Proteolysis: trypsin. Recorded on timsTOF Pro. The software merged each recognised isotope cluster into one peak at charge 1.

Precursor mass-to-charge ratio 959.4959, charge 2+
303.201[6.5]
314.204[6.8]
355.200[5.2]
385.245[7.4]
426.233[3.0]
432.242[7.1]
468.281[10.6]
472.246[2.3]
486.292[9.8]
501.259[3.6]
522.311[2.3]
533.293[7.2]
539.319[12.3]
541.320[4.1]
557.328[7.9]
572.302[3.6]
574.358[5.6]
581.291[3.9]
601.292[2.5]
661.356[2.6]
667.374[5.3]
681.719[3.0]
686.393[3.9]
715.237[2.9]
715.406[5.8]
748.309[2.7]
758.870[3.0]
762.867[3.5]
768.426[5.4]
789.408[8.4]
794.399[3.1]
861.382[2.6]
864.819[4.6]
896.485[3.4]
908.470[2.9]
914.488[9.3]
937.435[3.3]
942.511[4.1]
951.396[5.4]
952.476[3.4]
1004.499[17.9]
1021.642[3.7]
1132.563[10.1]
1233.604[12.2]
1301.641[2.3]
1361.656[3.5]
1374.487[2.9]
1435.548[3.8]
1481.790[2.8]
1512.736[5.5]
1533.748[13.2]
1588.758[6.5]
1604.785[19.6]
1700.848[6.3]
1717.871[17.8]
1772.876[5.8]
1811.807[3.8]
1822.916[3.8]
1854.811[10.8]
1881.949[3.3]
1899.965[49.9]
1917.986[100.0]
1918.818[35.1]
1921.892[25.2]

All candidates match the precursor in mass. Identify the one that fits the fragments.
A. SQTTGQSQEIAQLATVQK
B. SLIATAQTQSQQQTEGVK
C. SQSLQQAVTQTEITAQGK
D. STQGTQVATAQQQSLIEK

Chosen: B (SLIATAQTQSQQQTEGVK).

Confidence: confident
Annotation: 303.20 is y3, 432.24 is y4, 533.29 is y5, 661.36 is y6, 789.41 is y7, 1004.50 is y9, 1132.56 is y10, 1233.60 is y11, 1361.66 is y12, 1533.75 is y14, 1604.79 is y15, 1717.87 is y16, 314.20 is b3, 385.25 is b4, 486.29 is b5, 557.33 is b6, 914.49 is b9, 758.87 is y14-NH3 2+, 1700.85 is y16-NH3, 468.28 is b5-H2O, 539.32 is b6-H2O, 667.37 is b7-H2O, 768.43 is b8-H2O, 896.49 is b9-H2O, 1917.99 is parent